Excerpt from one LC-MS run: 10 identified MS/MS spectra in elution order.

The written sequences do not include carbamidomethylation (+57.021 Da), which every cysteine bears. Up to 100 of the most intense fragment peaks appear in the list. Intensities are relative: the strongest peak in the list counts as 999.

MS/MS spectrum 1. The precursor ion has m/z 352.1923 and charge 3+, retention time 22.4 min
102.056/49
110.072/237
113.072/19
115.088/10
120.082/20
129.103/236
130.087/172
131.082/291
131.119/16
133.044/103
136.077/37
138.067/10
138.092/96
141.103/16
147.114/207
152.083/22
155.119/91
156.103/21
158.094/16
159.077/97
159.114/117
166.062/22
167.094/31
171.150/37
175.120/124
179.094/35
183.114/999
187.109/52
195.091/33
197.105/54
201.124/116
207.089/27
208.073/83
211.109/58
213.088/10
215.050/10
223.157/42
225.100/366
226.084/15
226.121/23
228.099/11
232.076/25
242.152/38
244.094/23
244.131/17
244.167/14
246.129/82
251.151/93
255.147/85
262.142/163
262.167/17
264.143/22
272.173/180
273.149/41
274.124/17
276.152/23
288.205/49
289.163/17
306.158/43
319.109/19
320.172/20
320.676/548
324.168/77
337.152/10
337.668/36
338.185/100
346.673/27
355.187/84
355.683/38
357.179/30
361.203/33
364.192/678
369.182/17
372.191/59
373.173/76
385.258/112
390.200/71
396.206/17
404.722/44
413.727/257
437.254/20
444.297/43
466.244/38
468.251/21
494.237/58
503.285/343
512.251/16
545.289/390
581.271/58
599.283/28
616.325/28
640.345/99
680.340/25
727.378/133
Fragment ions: {"y6^2": 364.192, "y5^2": 320.676, "y4": 503.285, "y7^2": 413.727, "imm(H)": 110.072, "y1-H2O": 129.103, "y1": 147.114, "y1-NH3": 130.087, "y2": 262.142, "y6": 727.378, "a2": 201.124, "int SHL": 338.185, "y5": 640.345, "y6-H2O^2": 355.187, "int VSH": 324.168, "y3-NH3": 373.173, "y3": 390.200, "y3-H2O": 372.191, "b2-H2O": 211.109, "int HLQD": 494.237, "a1": 102.056, "y7-H2O^2": 404.722, "int VSH-H2O": 306.158, "y6-NH3^2": 355.683, "int SHLQ": 466.244, "int LQD": 357.179, "y7^3": 276.152, "int VSHL": 437.254, "int SHL-H2O": 320.172, "y2-H2O": 244.131}
Suggested sequence: Q[Deamidated]VVSHLQDK, 99%

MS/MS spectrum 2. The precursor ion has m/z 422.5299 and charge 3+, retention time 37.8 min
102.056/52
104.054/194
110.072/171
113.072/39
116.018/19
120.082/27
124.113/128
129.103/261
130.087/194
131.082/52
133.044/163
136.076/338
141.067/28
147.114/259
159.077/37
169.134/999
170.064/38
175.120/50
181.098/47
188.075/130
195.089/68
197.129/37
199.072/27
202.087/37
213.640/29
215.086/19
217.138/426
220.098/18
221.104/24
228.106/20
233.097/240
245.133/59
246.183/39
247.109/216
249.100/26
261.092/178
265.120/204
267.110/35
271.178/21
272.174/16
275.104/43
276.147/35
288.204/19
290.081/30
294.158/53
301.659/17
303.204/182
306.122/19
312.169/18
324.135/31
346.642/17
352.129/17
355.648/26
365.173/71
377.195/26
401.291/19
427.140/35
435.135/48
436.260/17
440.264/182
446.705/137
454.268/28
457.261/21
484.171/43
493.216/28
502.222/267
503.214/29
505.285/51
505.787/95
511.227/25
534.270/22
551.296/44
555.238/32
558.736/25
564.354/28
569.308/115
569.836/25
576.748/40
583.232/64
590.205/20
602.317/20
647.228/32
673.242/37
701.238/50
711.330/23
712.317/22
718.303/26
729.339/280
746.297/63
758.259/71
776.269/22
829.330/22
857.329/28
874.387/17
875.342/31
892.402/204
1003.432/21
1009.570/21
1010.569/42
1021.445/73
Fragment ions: {"a2": 217.138, "imm(Y)": 136.076, "y6": 729.339, "y8-H2O^2": 502.222, "y1-H2O": 129.103, "y1": 147.114, "int ME-CO": 233.097, "y7": 892.402, "imm(M)": 104.054, "y1-NH3": 130.087, "y3": 303.204, "y4": 440.264, "int ME": 261.092, "imm(H)": 110.072, "imm(C(cam))": 133.044, "y7^2": 446.705, "y5": 569.308, "y8": 1021.445, "y6^2": 365.173, "int HG": 195.089, "b2": 245.133, "int HGV": 294.158, "imm(E)": 102.056, "y9^2": 576.748, "y2": 246.183, "int CQ[Deamidated]H": 427.140, "int Q[Deamidated]H": 267.110, "int CQ[Deamidated]": 290.081, "y8^2": 511.227, "y6-NH3": 712.317, "y8-H2O": 1003.432, "int YCQ[Deamidated]H": 590.205}
Suggested sequence: LMEYCQ[Deamidated]HGVK, 99%

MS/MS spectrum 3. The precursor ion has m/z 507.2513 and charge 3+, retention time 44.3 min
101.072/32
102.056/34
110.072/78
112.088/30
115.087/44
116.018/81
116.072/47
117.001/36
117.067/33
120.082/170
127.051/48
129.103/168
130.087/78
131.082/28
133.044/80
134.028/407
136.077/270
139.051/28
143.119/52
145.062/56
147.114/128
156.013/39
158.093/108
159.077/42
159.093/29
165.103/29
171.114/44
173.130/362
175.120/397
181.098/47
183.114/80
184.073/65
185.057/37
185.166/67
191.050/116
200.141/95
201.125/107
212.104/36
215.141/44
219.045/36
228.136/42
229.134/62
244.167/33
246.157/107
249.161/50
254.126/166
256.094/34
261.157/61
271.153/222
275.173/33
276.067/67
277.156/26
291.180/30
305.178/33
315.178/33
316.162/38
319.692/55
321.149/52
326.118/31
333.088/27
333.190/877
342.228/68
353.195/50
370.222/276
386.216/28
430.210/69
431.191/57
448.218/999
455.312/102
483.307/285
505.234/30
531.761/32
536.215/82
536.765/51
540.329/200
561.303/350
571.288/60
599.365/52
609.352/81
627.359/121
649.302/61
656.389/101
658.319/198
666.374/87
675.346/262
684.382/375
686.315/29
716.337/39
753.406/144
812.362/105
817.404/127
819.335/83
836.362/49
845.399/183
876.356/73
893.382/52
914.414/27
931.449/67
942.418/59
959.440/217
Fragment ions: {"y4": 448.218, "y3": 333.190, "y1": 175.120, "b7": 684.382, "y5": 561.303, "b4": 483.307, "b3": 370.222, "b2": 271.153, "b9": 959.440, "b5": 540.329, "y6-H2O": 658.319, "b2-NH3": 254.126, "b6": 627.359, "y1-NH3": 158.093, "y2": 246.157, "a4": 455.312, "a7": 656.389, "b7-H2O": 666.374, "y7-NH3": 819.335, "b6-H2O": 609.352, "imm(C(cam))": 133.044, "y8-NH3": 876.356, "y4-H2O": 430.210, "a3": 342.228, "int CN[Deamidated]": 276.067, "a9": 931.449, "y2-NH3": 229.134, "b9-NH3": 942.418, "y4-NH3": 431.191, "int GS": 145.062, "y8": 893.382, "a6": 599.365, "int IG-CO": 143.119, "b10^2": 536.765, "b3-NH3": 353.195, "y7": 836.362, "int GS-H2O": 127.051, "int IG": 171.114, "int SA": 159.077, "y3-NH3": 316.162, "int GS-CO": 117.067, "b6-H2O^2": 305.178, "y3-H2O": 315.178, "imm(R-NH3)": 112.088, "int SA-CO": 131.082, "int GCN[Deamidated]": 333.088}
Suggested sequence: NRVIGSGCN[Deamidated]LDSAR, 99%

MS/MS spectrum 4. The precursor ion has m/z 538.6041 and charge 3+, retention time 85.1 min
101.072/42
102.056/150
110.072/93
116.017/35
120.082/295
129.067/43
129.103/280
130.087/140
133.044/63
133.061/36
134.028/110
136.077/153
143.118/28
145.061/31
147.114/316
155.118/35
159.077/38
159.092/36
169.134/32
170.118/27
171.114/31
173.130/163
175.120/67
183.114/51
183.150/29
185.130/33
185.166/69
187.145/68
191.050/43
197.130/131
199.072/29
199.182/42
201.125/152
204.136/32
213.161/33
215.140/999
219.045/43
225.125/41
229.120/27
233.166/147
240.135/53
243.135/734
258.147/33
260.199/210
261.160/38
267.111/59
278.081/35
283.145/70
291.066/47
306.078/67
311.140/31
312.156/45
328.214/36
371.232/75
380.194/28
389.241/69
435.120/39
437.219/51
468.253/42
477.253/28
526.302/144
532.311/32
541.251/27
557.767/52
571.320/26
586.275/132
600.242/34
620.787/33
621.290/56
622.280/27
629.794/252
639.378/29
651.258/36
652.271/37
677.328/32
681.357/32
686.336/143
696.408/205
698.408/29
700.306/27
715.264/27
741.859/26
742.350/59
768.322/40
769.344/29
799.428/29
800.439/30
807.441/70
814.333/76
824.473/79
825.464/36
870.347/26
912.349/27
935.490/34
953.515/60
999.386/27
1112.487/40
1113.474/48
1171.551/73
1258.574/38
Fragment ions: {"a2": 215.140, "b2": 243.135, "y1": 147.114, "y1-H2O": 129.103, "y11^2": 629.794, "y2": 260.199, "y6": 696.408, "int LS-CO": 173.130, "int LS": 201.125, "imm(E)": 102.056, "y4": 526.302, "y12^2": 686.336, "y1-NH3": 130.087, "y10^2": 586.275, "imm(H)": 110.072, "y3-H2O": 371.232, "y10": 1171.551, "y7-H2O": 807.441, "y3": 389.241, "imm(C(cam))": 133.044, "y13-NH3^2": 742.350, "int HE": 267.111, "int LSG-H2O": 240.135, "y9^2": 557.767, "int LS-H2O": 183.114, "int Q[Deamidated]GLH": 437.219, "b2-H2O": 225.125, "y11": 1258.574, "y11-H2O^2": 620.787, "int LSG": 258.147, "y12-H2O^2": 677.328, "int SG": 145.061, "int GL": 171.114, "int GL-CO": 143.118, "int LHE": 380.194, "y13-H2O^2": 741.859}
Suggested sequence: LELSGCEQ[Deamidated]GLHEIK, 99%

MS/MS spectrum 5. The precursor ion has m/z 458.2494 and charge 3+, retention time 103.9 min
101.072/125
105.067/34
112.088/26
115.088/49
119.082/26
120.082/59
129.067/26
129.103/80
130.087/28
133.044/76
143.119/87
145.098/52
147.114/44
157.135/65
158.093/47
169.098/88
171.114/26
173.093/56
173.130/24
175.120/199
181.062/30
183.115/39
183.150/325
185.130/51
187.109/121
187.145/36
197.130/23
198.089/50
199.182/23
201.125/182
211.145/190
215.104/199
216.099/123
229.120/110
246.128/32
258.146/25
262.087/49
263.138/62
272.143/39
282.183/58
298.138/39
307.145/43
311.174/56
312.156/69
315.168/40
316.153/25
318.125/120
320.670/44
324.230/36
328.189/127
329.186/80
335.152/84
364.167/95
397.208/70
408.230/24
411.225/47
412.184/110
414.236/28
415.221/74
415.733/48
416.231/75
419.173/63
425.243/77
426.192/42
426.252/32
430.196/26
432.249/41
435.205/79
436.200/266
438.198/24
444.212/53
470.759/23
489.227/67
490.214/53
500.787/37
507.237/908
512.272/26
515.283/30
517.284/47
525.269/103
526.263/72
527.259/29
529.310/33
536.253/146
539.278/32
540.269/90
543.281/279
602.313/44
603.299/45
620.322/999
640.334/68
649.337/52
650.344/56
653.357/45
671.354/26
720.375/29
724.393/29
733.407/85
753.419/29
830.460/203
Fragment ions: {"y5": 620.322, "y4": 507.237, "int PL-CO": 183.150, "b5": 543.281, "y3": 436.200, "y7": 830.460, "y1": 175.120, "b2": 215.104, "int PL": 211.145, "int LS": 201.125, "b3": 328.189, "imm(Q)": 101.072, "int SQ": 216.099, "a2": 187.109, "y2-NH3": 318.125, "int DL": 229.120, "b5-H2O": 525.269, "y6": 733.407, "y2": 335.152, "int LSQ": 329.186, "imm(C(cam))": 133.044, "b4": 415.221, "b4-H2O": 397.208, "b6": 640.334, "y4-H2O": 489.227, "int IA-CO": 157.135, "y3-NH3": 419.173, "int AT": 173.093, "int LSQ-H2O": 311.174, "y4-NH3": 490.214, "int DLSQ": 444.212, "int AT-CO": 145.098, "int IA": 185.130, "int SQ-H2O": 198.089, "int TC": 262.087, "y7^2": 415.733, "y1-NH3": 158.093, "y5-NH3": 603.299, "y5-H2O": 602.313, "int LS-H2O": 183.115, "int PLI": 324.230, "a5": 515.283, "b7": 753.419, "imm(R-NH3)": 112.088, "int DLS": 316.153, "int LS-CO": 173.130, "y8-H2O^2": 470.759}
Suggested sequence: VDLSQPLIATCR, 99%

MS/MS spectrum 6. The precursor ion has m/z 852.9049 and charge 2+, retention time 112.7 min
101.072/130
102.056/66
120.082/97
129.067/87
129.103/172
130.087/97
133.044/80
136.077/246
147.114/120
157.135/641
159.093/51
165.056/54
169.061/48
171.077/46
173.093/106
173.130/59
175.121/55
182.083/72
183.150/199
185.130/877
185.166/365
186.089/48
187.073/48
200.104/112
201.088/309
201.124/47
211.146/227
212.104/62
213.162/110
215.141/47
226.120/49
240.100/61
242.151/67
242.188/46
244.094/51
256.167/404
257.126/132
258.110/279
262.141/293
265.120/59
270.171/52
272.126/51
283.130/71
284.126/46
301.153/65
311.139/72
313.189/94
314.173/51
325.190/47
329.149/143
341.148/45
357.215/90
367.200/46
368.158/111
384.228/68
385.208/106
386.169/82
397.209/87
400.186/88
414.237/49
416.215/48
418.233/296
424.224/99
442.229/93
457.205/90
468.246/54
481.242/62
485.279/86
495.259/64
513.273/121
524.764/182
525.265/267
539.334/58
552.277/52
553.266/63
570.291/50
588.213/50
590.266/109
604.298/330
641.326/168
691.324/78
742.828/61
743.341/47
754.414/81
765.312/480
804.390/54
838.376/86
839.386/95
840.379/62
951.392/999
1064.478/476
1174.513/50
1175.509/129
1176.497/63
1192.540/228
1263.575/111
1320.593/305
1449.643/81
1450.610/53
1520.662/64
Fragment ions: {"b2": 185.130, "a2": 157.135, "b3": 256.167, "y6": 604.298, "y12": 1320.593, "y4": 418.233, "y2": 262.141, "int AEG": 258.110, "y10": 1192.540, "y1-H2O": 129.103, "int AEGA": 329.149, "y10-NH3": 1175.509, "b6": 513.273, "y1": 147.114, "y11": 1263.575, "b4": 385.208, "b5-H2O": 424.224, "y1-NH3": 130.087, "b5": 442.229, "a4": 357.215, "y13": 1449.643, "imm(C(cam))": 133.044, "imm(E)": 102.056, "b6-H2O": 495.259, "int AEG-H2O": 240.100, "imm(W)": 159.093, "int LAE": 314.173, "int GVD": 272.126, "int GEG": 244.094, "a5": 414.237, "b4-H2O": 367.200}
Suggested sequence: ALAEGAQ[Deamidated]IWCGEGVDK, 99%

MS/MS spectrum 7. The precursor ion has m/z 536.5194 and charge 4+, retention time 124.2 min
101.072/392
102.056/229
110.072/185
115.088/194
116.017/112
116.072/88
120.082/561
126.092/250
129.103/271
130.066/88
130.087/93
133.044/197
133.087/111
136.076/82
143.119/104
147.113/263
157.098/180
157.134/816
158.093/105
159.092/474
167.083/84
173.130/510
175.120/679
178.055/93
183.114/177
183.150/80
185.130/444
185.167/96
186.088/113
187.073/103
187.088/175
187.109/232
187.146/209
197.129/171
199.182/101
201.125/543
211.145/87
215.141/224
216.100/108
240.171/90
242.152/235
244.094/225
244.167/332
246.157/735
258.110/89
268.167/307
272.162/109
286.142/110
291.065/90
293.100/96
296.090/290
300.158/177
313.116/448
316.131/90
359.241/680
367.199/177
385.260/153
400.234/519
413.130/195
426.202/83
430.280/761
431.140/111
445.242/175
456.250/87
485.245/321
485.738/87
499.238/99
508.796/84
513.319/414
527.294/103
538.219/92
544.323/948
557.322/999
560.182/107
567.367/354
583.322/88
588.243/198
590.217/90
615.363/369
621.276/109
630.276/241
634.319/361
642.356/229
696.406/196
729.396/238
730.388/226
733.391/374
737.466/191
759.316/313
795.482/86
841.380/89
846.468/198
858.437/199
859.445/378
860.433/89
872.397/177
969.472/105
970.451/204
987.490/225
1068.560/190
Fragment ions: {"y5": 544.323, "a2": 157.134, "y4": 430.280, "y2": 246.157, "y3": 359.241, "y1": 175.120, "b2": 185.130, "imm(Q)": 101.072, "y6": 615.363, "y9-H2O^2": 485.245, "imm(E)": 102.056, "y7": 730.388, "y9": 987.490, "b5": 588.243, "imm(C(cam))": 133.044, "b3": 300.158, "a3": 272.162, "y1-NH3": 158.093, "y9-H2O": 969.472, "y5-NH3": 527.294, "y9-NH3^2": 485.738, "int PSSLA": 456.250}
Suggested sequence: IADQCPSSLAIQEN[Deamidated]ANALAR, 90%; alternatively IADQCPSSLAIQ[Deamidated]ENANALAR, 5%
The doubt is over which residue is modified.

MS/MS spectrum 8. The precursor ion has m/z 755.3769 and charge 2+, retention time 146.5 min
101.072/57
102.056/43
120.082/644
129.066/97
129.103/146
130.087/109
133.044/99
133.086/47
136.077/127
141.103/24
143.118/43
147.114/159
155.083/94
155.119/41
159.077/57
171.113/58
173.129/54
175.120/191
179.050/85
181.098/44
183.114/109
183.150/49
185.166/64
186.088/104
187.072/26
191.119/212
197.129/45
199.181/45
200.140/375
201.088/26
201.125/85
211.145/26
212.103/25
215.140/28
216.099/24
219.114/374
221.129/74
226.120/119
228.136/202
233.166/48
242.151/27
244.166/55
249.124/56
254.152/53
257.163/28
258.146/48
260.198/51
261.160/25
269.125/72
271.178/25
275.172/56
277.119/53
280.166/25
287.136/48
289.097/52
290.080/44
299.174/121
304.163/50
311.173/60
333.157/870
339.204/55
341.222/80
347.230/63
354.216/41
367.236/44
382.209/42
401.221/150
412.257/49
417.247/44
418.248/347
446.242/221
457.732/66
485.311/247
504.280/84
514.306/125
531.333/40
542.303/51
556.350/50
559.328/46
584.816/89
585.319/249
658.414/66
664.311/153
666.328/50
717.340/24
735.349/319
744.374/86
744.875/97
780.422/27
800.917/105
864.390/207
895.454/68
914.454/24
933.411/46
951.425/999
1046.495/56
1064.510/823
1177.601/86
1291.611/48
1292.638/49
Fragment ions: {"y8": 951.425, "b3": 333.157, "y9": 1064.510, "imm(F)": 120.082, "int NI-CO": 200.140, "b2": 219.114, "a4": 418.248, "y6": 735.349, "b4": 446.242, "a2": 191.119, "y7": 864.390, "int NI": 228.136, "y1": 175.120, "y5": 664.311, "int ANI": 299.174, "int LS-H2O": 183.114, "int AN": 186.088, "imm(C(cam))": 133.044, "y10": 1177.601, "int LS": 201.125, "y4": 504.280, "int NIL": 341.222, "y9-H2O": 1046.495, "int LS-CO": 173.129, "b5-NH3": 542.303, "y2": 304.163, "int ANIL": 412.257, "y2-NH3": 287.136, "b5": 559.328, "y8-H2O": 933.411, "y3": 417.247, "imm(E)": 102.056, "a5": 531.333, "int EA": 201.088, "y6-H2O": 717.340}
Suggested sequence: FANILSEACSLQ[Deamidated]R, 99%

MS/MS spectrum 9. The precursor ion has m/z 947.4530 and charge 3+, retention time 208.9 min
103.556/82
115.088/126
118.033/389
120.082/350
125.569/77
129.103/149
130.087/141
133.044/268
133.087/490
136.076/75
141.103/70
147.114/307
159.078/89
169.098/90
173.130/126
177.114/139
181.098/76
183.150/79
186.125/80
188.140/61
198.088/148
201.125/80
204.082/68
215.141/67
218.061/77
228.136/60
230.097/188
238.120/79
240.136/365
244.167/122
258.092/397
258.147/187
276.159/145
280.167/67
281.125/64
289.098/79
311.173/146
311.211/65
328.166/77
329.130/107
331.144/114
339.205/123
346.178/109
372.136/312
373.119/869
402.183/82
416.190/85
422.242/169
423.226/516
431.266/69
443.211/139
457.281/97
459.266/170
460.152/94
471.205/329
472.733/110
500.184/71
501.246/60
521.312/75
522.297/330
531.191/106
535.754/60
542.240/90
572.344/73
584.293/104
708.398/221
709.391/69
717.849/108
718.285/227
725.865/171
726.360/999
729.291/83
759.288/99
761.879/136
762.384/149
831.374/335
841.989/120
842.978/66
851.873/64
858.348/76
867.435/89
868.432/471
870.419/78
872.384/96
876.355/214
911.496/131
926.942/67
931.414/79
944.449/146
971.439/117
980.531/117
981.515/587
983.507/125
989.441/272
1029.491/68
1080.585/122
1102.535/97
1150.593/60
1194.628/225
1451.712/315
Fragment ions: {"imm(F)": 120.082, "y1": 147.114, "b9": 989.441, "imm(C(cam))": 133.044, "b8": 876.355, "y2-NH3": 258.147, "y12^2": 725.865, "y3": 422.242, "y1-H2O": 129.103, "y1-NH3": 130.087, "y8": 980.531, "b9-H2O": 971.439, "b5": 531.191, "b10": 1102.535, "y7": 867.435, "b2": 159.078, "b7": 729.291, "b3-H2O": 238.120, "b8-H2O": 858.348, "y4": 521.312, "a3": 228.136}
Suggested sequence: ASPCDPTFILGCAPCNVICSVVFQK, 99%

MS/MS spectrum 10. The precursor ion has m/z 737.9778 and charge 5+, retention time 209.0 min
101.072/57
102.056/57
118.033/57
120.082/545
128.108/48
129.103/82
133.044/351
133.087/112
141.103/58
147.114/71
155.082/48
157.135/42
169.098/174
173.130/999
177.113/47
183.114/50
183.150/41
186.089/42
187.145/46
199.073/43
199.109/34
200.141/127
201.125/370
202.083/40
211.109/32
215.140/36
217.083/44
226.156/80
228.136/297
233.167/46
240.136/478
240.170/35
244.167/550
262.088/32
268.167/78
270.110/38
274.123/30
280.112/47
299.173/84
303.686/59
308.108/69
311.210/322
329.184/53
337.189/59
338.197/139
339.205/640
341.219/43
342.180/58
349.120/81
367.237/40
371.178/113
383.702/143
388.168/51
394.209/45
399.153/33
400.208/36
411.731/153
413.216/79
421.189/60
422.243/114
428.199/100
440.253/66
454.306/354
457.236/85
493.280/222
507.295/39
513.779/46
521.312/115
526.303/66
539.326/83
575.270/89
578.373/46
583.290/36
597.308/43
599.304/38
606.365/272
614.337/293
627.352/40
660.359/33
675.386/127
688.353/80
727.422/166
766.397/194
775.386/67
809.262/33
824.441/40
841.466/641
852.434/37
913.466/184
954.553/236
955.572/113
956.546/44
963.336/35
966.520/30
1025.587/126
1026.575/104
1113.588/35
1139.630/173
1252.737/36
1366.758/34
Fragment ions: {"a2": 173.130, "y7": 841.466, "int VPAA": 339.205, "y2": 244.167, "imm(F)": 120.082, "int PAA": 240.136, "b2": 201.125, "y4": 454.306, "imm(C(cam))": 133.044, "int LN": 228.136, "y5": 614.337, "y8": 954.553, "int PAAVPG": 493.280, "int PA": 169.098, "y10": 1139.630, "y6": 727.422, "b8-H2O": 675.386, "int LN-CO": 200.141, "y9": 1025.587, "b6-H2O": 521.312, "b5-H2O": 422.243, "int LCP": 371.178, "int PGIC": 428.199, "int PGICF": 575.270, "int LNA": 299.173, "b6": 539.326, "y1-H2O": 129.103, "int SGGM[Oxidation]": 349.120, "int PGICFL": 688.353, "y2-H2O": 226.156, "int NLNA": 413.216, "int VPA": 268.167, "y1": 147.114, "int CF": 308.108, "b5": 440.253, "int NLN": 342.180, "int PA-CO": 141.103, "imm(E)": 102.056, "int TLN": 329.184, "int NLC": 388.168, "b2-H2O": 183.114, "int PG": 155.082, "int CF-CO": 280.112, "int TL-CO": 187.145, "int SE": 217.083, "y5-NH3": 597.308, "int SE-H2O": 199.073, "int LNL": 341.219, "int NA": 186.089, "y7-NH3": 824.441, "int VPGI": 367.237, "int SGG": 202.083, "int TL": 215.140, "b11": 1113.588, "y12": 1366.758, "int GGM[Oxidation]": 262.088, "b10": 966.520, "int IC": 274.123}
Suggested sequence: TVPAAVPGICFLSGGM[Oxidation]SEEDATLNLNAINLCPLPK, 90%

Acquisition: Organism of origin: Homo sapiens. Digestion protease: trypsin. Acquired with HCD fragmentation.